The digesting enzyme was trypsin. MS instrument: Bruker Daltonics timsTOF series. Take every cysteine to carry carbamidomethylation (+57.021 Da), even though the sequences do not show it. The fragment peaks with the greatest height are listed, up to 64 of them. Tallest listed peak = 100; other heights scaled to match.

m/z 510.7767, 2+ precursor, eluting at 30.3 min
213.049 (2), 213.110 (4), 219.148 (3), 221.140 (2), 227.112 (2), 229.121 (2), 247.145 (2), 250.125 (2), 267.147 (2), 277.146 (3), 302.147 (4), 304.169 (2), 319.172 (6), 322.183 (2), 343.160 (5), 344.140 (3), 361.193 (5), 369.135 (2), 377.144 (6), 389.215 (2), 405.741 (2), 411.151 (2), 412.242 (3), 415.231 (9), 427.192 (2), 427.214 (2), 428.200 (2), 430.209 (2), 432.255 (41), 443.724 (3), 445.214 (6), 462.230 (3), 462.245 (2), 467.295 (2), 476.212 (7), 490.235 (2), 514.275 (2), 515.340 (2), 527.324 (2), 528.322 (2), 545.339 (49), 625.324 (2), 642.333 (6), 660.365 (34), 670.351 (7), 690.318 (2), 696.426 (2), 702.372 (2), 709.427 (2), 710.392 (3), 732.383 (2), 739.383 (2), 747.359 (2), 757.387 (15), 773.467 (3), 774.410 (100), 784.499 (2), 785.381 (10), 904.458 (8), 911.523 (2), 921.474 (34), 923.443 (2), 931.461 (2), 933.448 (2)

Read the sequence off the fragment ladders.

At charge 2+, a precursor m/z of 510.7767 gives a neutral mass of 1019.539 Da.

y-ion ladder, read starting at the C-terminus, from H2O plus a proton (19.018):
y? 319.172: +300.154 = residues not identified by this step
y? 432.255: +113.083 = L/I
y? 545.339: +113.084 = L/I
y? 660.365: +115.026 = D
y? 774.410: +114.045 = N
y? 921.474: +147.064 = F
Remaining mass between the last y ion and MH+: 99.07 = V

b series | from N-terminus | start H+ (1.007):
b2 247.145: +246.138 = a mass that would fit F + V
b4 476.212: +229.067 = a mass that would fit D + N
b6 702.372: +226.160 = tentatively L/I + L/I
Final b -> MH+ less water: 300.16 = residues not identified by this step

These steps get as far as VFNDLL[300.154 Da], leaving the gaps open. I and L are not distinguished.

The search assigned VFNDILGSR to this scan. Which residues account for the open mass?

- GSR: calculated 300.155, observed 300.154
The peptide's calculated mass is 1019.540 Da.

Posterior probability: 0.99
Ion assignments:
* 319.172 = y3
* 432.255 = y4
* 545.339 = y5
* 660.365 = y6
* 774.410 = y7
* 921.474 = y8
* 247.145 = b2
* 476.212 = b4
* 702.372 = b6
* 302.147 = y3-NH3
* 415.231 = y4-NH3
* 527.324 = y5-H2O
* 757.387 = y7-NH3
* 904.458 = y8-NH3
* 219.148 = a2
* 343.160 = internal NDI
* 377.144 = internal FND